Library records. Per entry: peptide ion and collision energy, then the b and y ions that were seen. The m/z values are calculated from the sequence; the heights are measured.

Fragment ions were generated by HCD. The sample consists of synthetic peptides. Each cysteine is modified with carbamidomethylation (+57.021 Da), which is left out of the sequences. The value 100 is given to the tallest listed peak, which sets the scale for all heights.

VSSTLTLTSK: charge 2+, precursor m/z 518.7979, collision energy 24
147.113 1 y1+
187.108 52 b2+
234.145 4 y2+
274.140 2 b3+
331.708 1 y6++
335.193 7 y3+
375.187 2 b4+
425.748 7 y8++
448.277 6 y4+
469.264 2 y9++
488.271 3 b5+
549.324 24 y5+
662.408 22 y6+
763.456 20 y7+
850.488 100 y8+
937.520 63 y9+

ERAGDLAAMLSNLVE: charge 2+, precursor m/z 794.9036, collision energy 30
148.060 38 y1+
247.129 39 y2+
286.151 5 b2+
357.188 3 b3+
360.213 3 y3+
392.701 13 b8++
458.221 28 b9++
514.763 37 b10++
529.237 13 b5+
558.279 25 b11++
615.301 19 b12++
642.321 5 b6+
671.843 100 b13++
713.358 20 b7+
784.395 44 b8+
805.412 12 y7+
915.435 72 b9+
1028.519 30 b10+
1115.551 17 b11+
1229.594 48 b12+
1342.678 30 b13+

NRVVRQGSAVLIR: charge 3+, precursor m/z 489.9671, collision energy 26
175.119 67 y1+
271.151 5 b2+
288.203 10 y2+
313.198 36 b5++
377.228 7 b6++
401.287 14 y3+
469.288 7 b4+
500.355 14 y4+
534.307 21 b10++
549.841 12 y10++
571.393 14 y5+
590.849 81 b11++
599.375 45 y11++
647.391 100 b12++
658.425 10 y6+
715.446 12 y7+
843.505 17 y8+

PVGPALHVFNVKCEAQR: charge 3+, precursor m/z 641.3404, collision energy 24
175.119 2 y1+
197.128 19 b2+
254.150 7 b3+
336.695 2 b7++
374.215 1 y3+
386.229 2 b8++
396.195 1 y6++
459.763 1 b9++
503.257 2 y4+
516.785 3 b10++
535.324 3 b6+
566.319 4 b11++
625.819 4 y10++
630.367 3 b12++
663.288 6 y5+
672.383 2 b7+
694.349 11 y11++
750.891 4 y12++
771.451 1 b8+
774.903 1 b14++
786.409 2 y13++
791.383 5 y6+
834.936 18 y14++
863.446 100 y15++
912.981 14 y16++
1004.494 2 y8+
1131.631 1 b11+
1151.563 2 y9+
1250.631 1 y10+

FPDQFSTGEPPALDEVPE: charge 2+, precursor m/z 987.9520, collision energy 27
148.060 2 y1+
245.113 100 y2+
344.182 2 y3+
488.214 2 b4+
635.282 2 b5+
869.425 2 y8+
966.478 10 y9+
1009.426 28 b9+
1106.479 1 b10+
1274.569 5 b12+
1387.653 3 b13+
1631.722 3 b15+
1730.776 11 y16+

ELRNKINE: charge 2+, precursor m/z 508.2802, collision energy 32
148.060 27 y1+
262.103 79 y2+
377.732 27 b6++
399.235 15 b3+
434.754 33 b7++
443.759 79 y7++
513.278 17 b4+
641.373 80 b5+
754.457 100 b6+
773.426 9 y6+

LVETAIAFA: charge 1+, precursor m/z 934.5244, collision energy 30
213.160 42 b2+
237.123 21 y2+
308.160 8 y3+
342.202 31 b3+
421.245 4 y4+
443.250 30 b4+
514.287 100 b5+
627.371 26 b6+
698.408 18 b7+

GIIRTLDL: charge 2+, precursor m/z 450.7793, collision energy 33
132.102 72 y1+
171.113 15 b2+
247.129 18 y2+
440.298 11 b4+
541.346 17 b5+
617.362 33 y5+
654.430 17 b6+
730.446 100 y6+
769.457 78 b7+